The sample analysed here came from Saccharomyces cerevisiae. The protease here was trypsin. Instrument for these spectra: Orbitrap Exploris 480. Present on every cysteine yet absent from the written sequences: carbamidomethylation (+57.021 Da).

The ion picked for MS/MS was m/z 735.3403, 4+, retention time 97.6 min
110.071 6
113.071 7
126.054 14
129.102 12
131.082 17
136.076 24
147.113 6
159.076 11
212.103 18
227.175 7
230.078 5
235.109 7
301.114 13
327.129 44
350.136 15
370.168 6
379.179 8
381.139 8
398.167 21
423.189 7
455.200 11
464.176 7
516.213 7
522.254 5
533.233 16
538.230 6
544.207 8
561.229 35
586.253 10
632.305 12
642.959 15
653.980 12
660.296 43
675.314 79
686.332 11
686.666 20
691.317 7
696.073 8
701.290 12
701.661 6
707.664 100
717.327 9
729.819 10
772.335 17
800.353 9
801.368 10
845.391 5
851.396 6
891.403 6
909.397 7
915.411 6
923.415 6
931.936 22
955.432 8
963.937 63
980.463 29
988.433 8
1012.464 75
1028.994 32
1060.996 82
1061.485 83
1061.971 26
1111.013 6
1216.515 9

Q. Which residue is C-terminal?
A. Lysine (K).

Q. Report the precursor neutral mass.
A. 2937.332 Da, the result of (m/z minus 1.00728) times 4.

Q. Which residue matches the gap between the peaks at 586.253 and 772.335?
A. That is a gap of 186.082, so it matches tryptophan (W) (residue mass 186.079).

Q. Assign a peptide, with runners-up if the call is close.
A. GTPNDAYVPPPENKLEGSYHWYM[Oxidation]EK
Conf.: very high

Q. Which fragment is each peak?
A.
H immonium 110.071
y1-18 129.102
a2 131.082
Y immonium 136.076
y1 147.113
b2 159.076
y3(2+) 212.103
internal-ND 230.078
internal-AY 235.109
internal-NDA 301.114
internal-PND 327.129
internal-DAY 350.136
b4 370.168
internal-PNDA 398.167
y3 423.189
y6(2+) 455.200
internal-NDAY 464.176
y4-64 522.254
b6-18 538.230
internal-PNDAY 561.229
y4 586.253
y15(3+) 642.959
internal-PNDAYV 660.296
y16(3+) 675.314
b7-18 701.290
y17(3+) 707.664
y11(2+) 729.819
y5 772.335
b8-18 800.353
y6-64 845.391
y6 909.397
b9 915.411
y15-64(2+) 931.936
y15-17(2+) 955.432
y15(2+) 963.937
b10 1012.464
y17-64(2+) 1028.994
y17(2+) 1060.996
y9 1216.515